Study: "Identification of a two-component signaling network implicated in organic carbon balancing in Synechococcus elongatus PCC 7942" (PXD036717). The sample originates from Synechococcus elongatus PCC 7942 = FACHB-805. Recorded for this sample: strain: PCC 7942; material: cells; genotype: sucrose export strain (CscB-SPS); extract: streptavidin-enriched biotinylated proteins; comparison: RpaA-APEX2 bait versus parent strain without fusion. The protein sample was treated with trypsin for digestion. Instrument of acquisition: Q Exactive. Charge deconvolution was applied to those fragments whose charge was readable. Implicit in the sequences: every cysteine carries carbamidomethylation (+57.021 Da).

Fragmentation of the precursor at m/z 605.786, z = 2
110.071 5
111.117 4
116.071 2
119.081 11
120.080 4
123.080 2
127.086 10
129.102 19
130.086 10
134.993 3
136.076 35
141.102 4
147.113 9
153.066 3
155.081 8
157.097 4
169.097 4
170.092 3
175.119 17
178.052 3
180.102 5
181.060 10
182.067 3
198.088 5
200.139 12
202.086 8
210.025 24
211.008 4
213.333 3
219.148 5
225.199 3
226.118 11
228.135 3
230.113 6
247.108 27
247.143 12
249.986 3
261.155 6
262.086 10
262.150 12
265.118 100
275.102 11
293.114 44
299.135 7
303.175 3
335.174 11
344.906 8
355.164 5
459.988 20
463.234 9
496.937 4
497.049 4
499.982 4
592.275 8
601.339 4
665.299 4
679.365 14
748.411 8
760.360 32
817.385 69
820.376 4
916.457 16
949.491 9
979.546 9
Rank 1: NM(ox)NSFNAIQR 90%
Mods: oxidation on M2
Chemical formula: C49H79N17O17S
Share of listed intensity explained: 8%
Backbone bonds with an ion: 5 of 9
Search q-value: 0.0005
Species: Synechococcus elongatus
Residues whose order the peaks leave open: N1-M2, N3-S4, N6-I8
What each peak is:
110.071 5 unassigned
111.117 4 unassigned
116.071 2 unassigned
119.081 11 unassigned
120.080 4 immonium F
123.080 2 unassigned
127.086 10 unassigned
129.102 19 unassigned
130.086 10 unassigned
134.993 3 unassigned
136.076 35 unassigned
141.102 4 unassigned
147.113 9 unassigned
153.066 3 unassigned
155.081 8 unassigned
157.097 4 unassigned
169.097 4 unassigned
170.092 3 unassigned
175.119 17 y1
178.052 3 unassigned
180.102 5 unassigned
181.060 10 unassigned
182.067 3 unassigned
198.088 5 b2-CH4SO
200.139 12 unassigned
202.086 8 unassigned
210.025 24 unassigned
211.008 4 unassigned
213.333 3 unassigned
219.148 5 unassigned
225.199 3 unassigned
226.118 11 unassigned
228.135 3 unassigned
230.113 6 unassigned
247.108 27 unassigned
247.143 12 unassigned
249.986 3 unassigned
261.155 6 unassigned
262.086 10 b2
262.150 12 unassigned
265.118 100 unassigned
275.102 11 unassigned
293.114 44 unassigned
299.135 7 unassigned
303.175 3 y2
335.174 11 unassigned
344.906 8 unassigned
355.164 5 unassigned
459.988 20 unassigned
463.234 9 unassigned
496.937 4 unassigned
497.049 4 unassigned
499.982 4 unassigned
592.275 8 unassigned
601.339 4 y5
665.299 4 unassigned
679.365 14 unassigned
748.411 8 y6
760.360 32 unassigned
817.385 69 unassigned
820.376 4 unassigned
916.457 16 unassigned
949.491 9 y8
979.546 9 unassigned